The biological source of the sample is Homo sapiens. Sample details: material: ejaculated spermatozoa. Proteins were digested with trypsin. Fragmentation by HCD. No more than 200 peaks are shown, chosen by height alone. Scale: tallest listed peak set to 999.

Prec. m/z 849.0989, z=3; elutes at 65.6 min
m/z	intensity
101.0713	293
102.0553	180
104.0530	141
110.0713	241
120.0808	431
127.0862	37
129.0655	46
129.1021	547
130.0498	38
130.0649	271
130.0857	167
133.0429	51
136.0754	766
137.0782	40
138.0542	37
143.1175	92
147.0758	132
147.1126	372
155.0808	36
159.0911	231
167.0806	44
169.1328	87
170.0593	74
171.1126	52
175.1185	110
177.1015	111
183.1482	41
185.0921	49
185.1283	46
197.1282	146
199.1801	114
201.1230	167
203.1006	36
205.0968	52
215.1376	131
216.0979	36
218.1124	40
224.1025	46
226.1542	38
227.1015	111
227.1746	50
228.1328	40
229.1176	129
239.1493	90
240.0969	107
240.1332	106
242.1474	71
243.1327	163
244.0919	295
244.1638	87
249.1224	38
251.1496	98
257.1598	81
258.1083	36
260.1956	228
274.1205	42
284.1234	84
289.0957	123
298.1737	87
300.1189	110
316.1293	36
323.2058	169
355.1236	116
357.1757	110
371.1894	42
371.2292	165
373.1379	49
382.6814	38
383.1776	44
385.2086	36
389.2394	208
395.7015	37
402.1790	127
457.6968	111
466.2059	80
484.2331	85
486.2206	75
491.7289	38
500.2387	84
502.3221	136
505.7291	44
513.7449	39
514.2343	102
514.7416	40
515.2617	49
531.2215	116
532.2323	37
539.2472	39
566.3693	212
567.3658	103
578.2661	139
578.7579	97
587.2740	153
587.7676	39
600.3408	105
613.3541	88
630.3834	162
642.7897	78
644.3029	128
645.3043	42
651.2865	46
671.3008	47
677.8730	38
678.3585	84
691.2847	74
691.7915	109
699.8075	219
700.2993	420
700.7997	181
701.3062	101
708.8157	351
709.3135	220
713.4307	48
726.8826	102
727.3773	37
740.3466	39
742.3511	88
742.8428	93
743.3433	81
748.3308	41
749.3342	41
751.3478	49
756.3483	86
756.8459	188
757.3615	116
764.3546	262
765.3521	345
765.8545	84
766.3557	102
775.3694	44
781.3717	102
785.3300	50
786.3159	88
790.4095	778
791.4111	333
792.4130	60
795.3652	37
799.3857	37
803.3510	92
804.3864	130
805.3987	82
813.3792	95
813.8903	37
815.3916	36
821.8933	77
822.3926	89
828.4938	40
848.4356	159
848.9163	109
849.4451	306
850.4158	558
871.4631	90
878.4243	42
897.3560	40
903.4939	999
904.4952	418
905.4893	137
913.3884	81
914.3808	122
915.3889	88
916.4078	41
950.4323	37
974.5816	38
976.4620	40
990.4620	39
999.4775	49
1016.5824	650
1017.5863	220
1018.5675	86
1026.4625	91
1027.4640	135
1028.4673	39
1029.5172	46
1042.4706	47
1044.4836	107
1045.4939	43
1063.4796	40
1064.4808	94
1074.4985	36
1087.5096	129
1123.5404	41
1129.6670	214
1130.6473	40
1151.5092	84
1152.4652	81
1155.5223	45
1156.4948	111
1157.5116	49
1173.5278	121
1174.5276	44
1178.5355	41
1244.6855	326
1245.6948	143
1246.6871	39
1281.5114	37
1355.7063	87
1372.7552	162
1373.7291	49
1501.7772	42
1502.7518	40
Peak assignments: 147.1126 [y1 +K]; 260.1956 [y2 +L]; 389.2394 [y3 +E]; 502.3221 [y4 +L]; 630.3834 [y5 +Q]; 790.4095 [y6 +C(+57.02)]; 395.7015 [y6(2+)]; 903.4939 [y7 +L]; 1016.5824 [y8 +L]; 1129.6670 [y9 +L]; 1244.6855 [y10 +D]; 1372.7552 [y11 +Q]; 1501.7772 [y12 +E]; 257.1598 [b2 +QK]; 803.3510 [b6]; 402.1790 [b6(2+)]; 466.2059 [b7(2+) +Q]; 1044.4836 [b8 +L]; 1173.5278 [b9 +E]; 587.2740 [b9(2+)]; 651.2865 [b10(2+) +Q]; 708.8157 [b11(2+) +D]; 765.3521 [b12(2+) +L]; 821.8933 [b13(2+) +L]; 878.4243 [b14(2+) +L]; 129.1021 [y1-H2O]; 130.0857 [y1-NH3]; 371.2292 [y3-H2O]; 613.3541 [y5-NH3]; 1355.7063 [y11-NH3]; 677.8730 [y11-H2O(2+)]; 678.3585 [y11-NH3(2+)]; 239.1493 [b2-H2O]; 240.1332 [b2-NH3]; 120.0808 [b2-H2O(2+)]; 671.3008 [b5-NH3]; 785.3300 [b6-H2O]; 786.3159 [b6-NH3]; 913.3884 [b7-H2O]; 914.3808 [b7-NH3]; 457.6968 [b7-NH3(2+)]; 1026.4625 [b8-H2O]; 1027.4640 [b8-NH3]; 513.7449 [b8-H2O(2+)]; 514.2343 [b8-NH3(2+)]; 1155.5223 [b9-H2O]; 1156.4948 [b9-NH3]; 578.2661 [b9-H2O(2+)]; 578.7579 [b9-NH3(2+)]; 642.7897 [b10-NH3(2+)]; 699.8075 [b11-H2O(2+)]; 700.2993 [b11-NH3(2+)]; 756.3483 [b12-H2O(2+)]; 756.8459 [b12-NH3(2+)]; 813.3792 [b13-NH3(2+)]; 101.0713 [a1]; 199.1801 [internal-LL-CO]; 201.1230 [internal-DL-CO]; 215.1376 [internal-LE-CO]; 216.0979 [internal-DQ-CO]; 227.1746 [internal-LL]; 229.1176 [internal-DL]; 240.0969 [internal-EQ-H2O]; 242.1474 [internal-QL]; 243.1327 [internal-LE]; 244.0919 [internal-DQ]; 258.1083 [internal-EQ]; 274.1205 [internal-LC(+57.02)]; 289.0957 [internal-C(+57.02)Q]; 357.1757 [internal-DQL]; 371.1894 [internal-QLE]; 486.2206 [internal-DQLE]; 515.2617 [internal-LLC(+57.02)Q]; 531.2215 [internal-C(+57.02)QLE]; 102.0553 [imm(E)]; 104.0530 [imm(M)]; 110.0713 [imm(H)]; 133.0429 [imm(C(cam))]; 136.0754 [imm(Y)]; 137.0782 [imm(Y) isotope]; 700.7997 [b11-NH3(2+) isotope]; 701.3062 [b11-NH3(2+) 2nd isotope]; 709.3135 [b11(2+) isotope]; 765.8545 [b12(2+) isotope]; 766.3557 [b12(2+) 2nd isotope]; 791.4111 [y6 isotope]; 792.4130 [y6 2nd isotope]; 822.3926 [b13(2+) isotope]; 904.4952 [y7 isotope]; 915.3889 [b7-NH3 isotope]; 1017.5863 [y8 isotope]; 1028.4673 [b8-NH3 isotope]; 1045.4939 [b8 isotope]; 1174.5276 [b9 isotope]; 1245.6948 [y10 isotope]
Candidate: QKHMYDQLEQDLLLC(+57.02)QLELK - 0.99
Formula: C111H181N29O35S2
Calculated mass: 2544.2716 Da
Share of listed intensity explained: 65%
Protein's organism: Homo sapiens